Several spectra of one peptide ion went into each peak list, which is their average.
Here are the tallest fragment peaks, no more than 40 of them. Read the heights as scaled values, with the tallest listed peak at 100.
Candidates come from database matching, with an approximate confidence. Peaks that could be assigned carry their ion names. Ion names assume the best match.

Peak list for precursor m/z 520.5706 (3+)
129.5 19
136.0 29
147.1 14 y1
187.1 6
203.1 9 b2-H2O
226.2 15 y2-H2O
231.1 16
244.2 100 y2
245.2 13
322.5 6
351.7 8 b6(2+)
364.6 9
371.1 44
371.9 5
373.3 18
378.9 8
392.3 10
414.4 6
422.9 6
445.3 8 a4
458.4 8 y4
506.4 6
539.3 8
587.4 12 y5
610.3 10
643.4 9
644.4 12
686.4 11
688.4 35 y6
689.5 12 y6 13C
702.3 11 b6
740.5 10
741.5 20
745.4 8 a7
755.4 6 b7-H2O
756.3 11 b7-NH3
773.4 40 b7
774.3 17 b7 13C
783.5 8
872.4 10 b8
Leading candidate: YGDHNDAVTEVDPK, 0.99
Mods: none; Theoretical neutral mass: 1558.6900 Da; Backbone bonds with an ion: 7 of 13

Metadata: Taxon: Zea mays. MS/MS fragmentation: HCD. Fragment masses are of low resolution, good to about 0.5 m/z.